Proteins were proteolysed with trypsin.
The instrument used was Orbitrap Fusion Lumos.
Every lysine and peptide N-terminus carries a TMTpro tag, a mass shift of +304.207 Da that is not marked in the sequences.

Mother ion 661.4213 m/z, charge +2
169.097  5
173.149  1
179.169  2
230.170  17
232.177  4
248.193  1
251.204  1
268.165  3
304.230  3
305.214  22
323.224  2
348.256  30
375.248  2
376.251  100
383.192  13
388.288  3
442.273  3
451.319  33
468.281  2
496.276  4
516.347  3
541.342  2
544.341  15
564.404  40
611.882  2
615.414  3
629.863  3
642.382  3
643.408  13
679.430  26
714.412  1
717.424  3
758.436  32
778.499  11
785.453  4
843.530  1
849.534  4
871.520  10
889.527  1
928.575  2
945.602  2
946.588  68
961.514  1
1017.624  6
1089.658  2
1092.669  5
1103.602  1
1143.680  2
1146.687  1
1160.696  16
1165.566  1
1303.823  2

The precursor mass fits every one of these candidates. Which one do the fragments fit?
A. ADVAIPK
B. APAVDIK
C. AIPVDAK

The answer is B, APAVDIK. Matches among the b and y ions: 4 for A, 11 for B and 4 for C.

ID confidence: 99%
Matched peaks:
169.097	internal PA
268.165	internal PAV
305.214	intact tag
348.256	a1
376.251	b1
383.192	internal PAVD
451.319	y1
496.276	internal PAVDI
516.347	a3
544.341	b3
564.404	y2
615.414	a4
643.408	b4
679.430	y3
758.436	b5
778.499	y4
843.530	a6
849.534	y5
871.520	b6
928.575	y6-H2O
946.588	y6